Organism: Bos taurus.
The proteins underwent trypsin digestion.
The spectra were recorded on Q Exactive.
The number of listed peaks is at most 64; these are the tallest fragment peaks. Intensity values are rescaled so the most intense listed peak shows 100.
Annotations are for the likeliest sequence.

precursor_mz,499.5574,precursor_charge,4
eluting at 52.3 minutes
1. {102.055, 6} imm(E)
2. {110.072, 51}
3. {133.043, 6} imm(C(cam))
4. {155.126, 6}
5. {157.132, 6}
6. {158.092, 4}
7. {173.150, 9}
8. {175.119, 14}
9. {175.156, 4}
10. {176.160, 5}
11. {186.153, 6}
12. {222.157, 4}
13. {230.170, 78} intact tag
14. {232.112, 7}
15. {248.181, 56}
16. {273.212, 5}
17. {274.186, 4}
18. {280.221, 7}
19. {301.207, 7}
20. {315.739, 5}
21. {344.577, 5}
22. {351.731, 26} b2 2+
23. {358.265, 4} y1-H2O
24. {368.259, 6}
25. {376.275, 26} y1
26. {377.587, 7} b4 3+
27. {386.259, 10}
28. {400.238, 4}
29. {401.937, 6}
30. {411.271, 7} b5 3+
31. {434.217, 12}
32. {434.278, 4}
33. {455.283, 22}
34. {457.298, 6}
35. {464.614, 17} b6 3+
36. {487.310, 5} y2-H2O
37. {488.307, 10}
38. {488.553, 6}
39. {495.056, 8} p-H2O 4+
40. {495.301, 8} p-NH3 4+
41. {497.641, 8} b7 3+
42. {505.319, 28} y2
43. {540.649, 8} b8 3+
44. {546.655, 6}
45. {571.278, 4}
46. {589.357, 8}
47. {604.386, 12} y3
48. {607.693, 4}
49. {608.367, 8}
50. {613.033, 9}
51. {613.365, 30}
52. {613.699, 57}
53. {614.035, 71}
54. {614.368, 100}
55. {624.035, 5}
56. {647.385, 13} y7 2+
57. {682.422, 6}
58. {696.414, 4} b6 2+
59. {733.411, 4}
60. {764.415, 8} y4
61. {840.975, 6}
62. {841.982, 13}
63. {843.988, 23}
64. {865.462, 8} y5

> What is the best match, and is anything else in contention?
(+229.16)-K(+229.16)DK(+229.16)ATC(+57.02)VEK(+229.16) - 0.99

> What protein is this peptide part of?
Serotransferrin (TF, Q29443), residues 617 to 625.

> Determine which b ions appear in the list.
b2, b4, b5, b6, b7 and b8.

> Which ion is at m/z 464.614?
The ion observed at m/z 464.614 is b6 3+. It represents the first 6 residues (KDKATC), charge 3+.